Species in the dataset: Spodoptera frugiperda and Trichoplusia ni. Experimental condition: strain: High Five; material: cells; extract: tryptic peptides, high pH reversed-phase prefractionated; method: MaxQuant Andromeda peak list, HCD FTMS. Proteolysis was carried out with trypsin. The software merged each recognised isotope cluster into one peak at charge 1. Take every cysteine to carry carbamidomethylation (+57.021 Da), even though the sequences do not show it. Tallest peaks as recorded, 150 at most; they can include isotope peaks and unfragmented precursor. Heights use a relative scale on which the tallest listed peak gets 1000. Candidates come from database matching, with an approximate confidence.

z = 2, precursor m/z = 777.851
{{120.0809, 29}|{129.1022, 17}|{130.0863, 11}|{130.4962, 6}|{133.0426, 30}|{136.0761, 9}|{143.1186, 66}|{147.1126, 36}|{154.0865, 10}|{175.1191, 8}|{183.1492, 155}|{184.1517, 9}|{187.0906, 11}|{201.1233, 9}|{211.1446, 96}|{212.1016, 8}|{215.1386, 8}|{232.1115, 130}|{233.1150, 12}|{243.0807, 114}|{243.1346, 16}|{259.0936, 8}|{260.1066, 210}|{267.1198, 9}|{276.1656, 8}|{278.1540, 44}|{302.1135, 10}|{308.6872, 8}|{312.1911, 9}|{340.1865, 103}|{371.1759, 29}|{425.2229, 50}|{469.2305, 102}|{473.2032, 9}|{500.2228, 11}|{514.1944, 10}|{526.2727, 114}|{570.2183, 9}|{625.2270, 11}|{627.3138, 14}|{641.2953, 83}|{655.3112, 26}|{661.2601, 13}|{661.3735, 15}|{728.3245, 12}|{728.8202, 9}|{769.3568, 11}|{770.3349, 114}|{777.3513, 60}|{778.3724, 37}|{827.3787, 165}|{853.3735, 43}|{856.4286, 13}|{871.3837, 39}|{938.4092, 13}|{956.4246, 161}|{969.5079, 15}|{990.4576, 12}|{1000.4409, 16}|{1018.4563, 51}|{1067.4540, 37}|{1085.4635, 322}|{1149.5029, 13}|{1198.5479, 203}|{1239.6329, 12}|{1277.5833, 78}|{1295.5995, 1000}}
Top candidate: VCPLEEWDTFMK
Est. probability: 99%
Other candidates: none
Modifications: only the fixed ones; Molecular formula: C70H103N15O21S2; Share of listed intensity explained: 83%; Bonds covered: 10 of 11; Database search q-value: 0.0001; Source protein: tRNA (cytosine(34)-C(5))-methyltransferase (LOC113494141, A0A7E5VIP3); Organism: Trichoplusia ni; Neutral mass: 1553.687 Da
Marked peaks: 147.1126 y1, 278.1540 y2, 425.2229 y3, 526.2727 y4, 641.2953 y5, 827.3787 y6, 956.4246 y7, 1085.4635 y8, 1198.5479 y9, 1295.5995 y10, 260.1066 b2, 728.3245 b6, 129.1022 y1-H2O, 130.0863 y1-NH3, 938.4092 y7-H2O, 1067.4540 y8-H2O, 1277.5833 y10-H2O, 232.1115 a2, 183.1492 int(PL-CO), 211.1446 int(PL), 215.1386 int(LE-CO), 243.1346 int(LE), 259.0936 int(EE), 302.1135 int(WD), 340.1865 int(PLE), 371.1759 int(CPL), 469.2305 int(PLEE), 655.3112 int(PLEEW), 770.3349 int(PLEEWD), 120.0809 imm. F, 133.0426 imm. C(cam), 184.1517 int(PL-CO) 13C, 233.1150 a2 13C